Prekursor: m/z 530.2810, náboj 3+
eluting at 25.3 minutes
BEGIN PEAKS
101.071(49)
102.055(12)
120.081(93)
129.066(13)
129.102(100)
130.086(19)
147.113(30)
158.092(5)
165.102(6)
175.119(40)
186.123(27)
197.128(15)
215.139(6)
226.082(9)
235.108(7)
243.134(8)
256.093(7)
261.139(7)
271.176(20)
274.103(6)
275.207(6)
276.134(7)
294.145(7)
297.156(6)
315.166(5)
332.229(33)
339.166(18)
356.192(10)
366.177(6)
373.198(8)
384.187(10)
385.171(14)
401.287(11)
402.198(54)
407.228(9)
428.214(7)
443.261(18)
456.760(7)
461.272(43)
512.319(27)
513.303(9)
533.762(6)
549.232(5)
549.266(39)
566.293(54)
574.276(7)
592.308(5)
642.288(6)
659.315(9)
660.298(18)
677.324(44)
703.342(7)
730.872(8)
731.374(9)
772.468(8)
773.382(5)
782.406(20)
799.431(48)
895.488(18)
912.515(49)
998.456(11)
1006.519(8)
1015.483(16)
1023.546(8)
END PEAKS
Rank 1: KGTDFQLN[Ammonia-loss]QLEGKK [low]; or KGTDFQLNQ[Ammonia-loss]LEGKK [very low]
Same sequence; the site is what is uncertain.
Peak assignments (first sequence): 101.071 [immonium Q], 102.055 [immonium E], 120.081 [immonium F], 129.102 [y(1)-H2O], 130.086 [y(1)-NH3], 147.113 [y(1)], 186.123 [b(2)], 215.139 [internal LE-CO], 226.082 [internal N[Ammonia-loss]Q], 243.134 [internal LE], 256.093 [internal GTD-H2O], 274.103 [internal GTD], 275.207 [y(2)], 276.134 [internal FQ], 297.156 [internal EGK-H2O], 315.166 [internal EGK], 332.229 [y(3)], 339.166 [b(6)^2], 384.187 [b(4)-H2O], 385.171 [b(4)-NH3], 402.198 [b(4)], 428.214 [internal QLEG], 443.261 [y(4)-H2O], 456.760 [y(8)^2], 461.272 [y(4)], 549.266 [b(5)], 659.315 [b(6)-H2O], 660.298 [b(6)-NH3], 677.324 [b(6)], 730.872 [y(13)^2], 731.374 [y(13)^2 M+1], 773.382 [b(7)-NH3], 782.406 [y(7)-NH3], 799.431 [y(7)], 895.488 [y(8)-NH3], 912.515 [y(8)], 998.456 [b(9)-NH3], 1015.483 [b(9)], 1023.546 [y(9)-NH3]

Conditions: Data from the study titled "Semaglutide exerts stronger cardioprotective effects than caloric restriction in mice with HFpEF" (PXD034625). The biological source of the sample is Mus musculus. Recorded for this sample: material: blood plasma. Protein digestion was performed with trypsin. The fragments were produced by HCD.